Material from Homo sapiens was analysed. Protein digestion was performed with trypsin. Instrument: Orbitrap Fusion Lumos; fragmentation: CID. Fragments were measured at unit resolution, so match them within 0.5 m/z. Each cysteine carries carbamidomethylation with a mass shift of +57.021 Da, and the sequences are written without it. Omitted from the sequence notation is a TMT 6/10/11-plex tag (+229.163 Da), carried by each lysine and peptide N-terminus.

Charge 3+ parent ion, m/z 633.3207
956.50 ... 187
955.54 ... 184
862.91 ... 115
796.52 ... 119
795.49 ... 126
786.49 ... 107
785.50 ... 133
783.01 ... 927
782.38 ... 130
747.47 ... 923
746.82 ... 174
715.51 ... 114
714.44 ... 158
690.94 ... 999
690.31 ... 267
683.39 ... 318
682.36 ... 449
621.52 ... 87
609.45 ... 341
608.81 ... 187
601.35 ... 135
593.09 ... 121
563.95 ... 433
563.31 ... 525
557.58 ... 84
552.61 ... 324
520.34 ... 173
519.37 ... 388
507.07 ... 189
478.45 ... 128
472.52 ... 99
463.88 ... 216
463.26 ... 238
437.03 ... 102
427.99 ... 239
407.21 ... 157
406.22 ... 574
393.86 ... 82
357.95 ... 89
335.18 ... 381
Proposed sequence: ANDAIASACLYIACR
How sure: near certain
Calculated mass: 1896.9389 Da; Precursor error: +0.7 ppm; Explained intensity: 47%; Backbone bonds with an ion: 11 of 14; From protein: Transcription initiation factor IIB (GTF2B, Q00403); Position in protein: 155-169; Species: Homo sapiens; Precursor neutral mass: 1896.940 Da; Stretches of unproven order: A1-A4
Explained peaks: 406.22: y3, 682.36: y5, 519.37: y4, 335.18: y2, 552.61: b9^2, 690.31: b11^2, 427.99: b7-H2O^2, 463.26: b8-H2O^2, 608.81: b10^2, 955.54: y7, 746.82: b12^2, 520.34: y4 13C, 714.44: b5, 407.21: y3 13C, 601.35: b4, 785.50: b6, 782.38: b13^2, 478.45: y7^2, 795.49: y6, 593.09: y10^2, 862.91: b14^2, 437.03: b7^2, 472.52: b8^2, 557.58: y9^2